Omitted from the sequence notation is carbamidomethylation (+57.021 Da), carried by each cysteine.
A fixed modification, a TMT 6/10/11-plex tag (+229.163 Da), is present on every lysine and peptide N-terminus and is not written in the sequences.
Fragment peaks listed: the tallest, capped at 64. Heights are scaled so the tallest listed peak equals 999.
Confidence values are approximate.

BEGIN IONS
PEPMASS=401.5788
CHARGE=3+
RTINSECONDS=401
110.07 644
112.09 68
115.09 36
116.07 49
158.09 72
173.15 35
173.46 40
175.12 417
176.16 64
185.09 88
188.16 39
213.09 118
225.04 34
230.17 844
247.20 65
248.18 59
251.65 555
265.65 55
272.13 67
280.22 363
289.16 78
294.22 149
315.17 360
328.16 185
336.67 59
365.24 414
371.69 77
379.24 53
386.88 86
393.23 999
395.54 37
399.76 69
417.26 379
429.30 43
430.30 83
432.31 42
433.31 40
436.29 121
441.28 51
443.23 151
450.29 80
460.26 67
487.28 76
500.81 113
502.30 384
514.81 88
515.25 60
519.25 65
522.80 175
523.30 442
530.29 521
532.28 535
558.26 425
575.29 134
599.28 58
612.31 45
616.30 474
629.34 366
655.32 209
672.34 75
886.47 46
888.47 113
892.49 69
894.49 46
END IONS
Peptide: KPGGTER
Chance of being right: 0.90
Other contenders: -
Intensity explained: 21%
Bonds covered: 5 of 6
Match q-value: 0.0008
From protein: very-long-chain enoyl-CoA reductase (CTHT_0001860, G0RZ65)
Precursor neutral mass: 1201.715 Da
Peak annotations: 112.09 immonium R-NH3 | 158.09 y1-NH3 | 175.12 y1 | 230.17 whole tag | 294.22 b1++ | 399.76 b4++ | 441.28 b5-H2O++ | 450.29 b5++ | 514.81 b6++ | 519.25 y5 | 599.28 y6-NH3 | 616.30 y6

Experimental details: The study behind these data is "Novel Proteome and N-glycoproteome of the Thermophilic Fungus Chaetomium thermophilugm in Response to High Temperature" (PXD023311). Sample origin: Thermochaetoides thermophila. Conditions of this sample: strain: CGMCC 3.17990; material: mycelium; medium: CCM medium; time: 3 days growth; temperature: 30, 50 and 55 °C mixed in one TMT set; fraction: 12. Protease for the digest: trypsin. Fragmentation by HCD; spectra measured on Q Exactive Plus.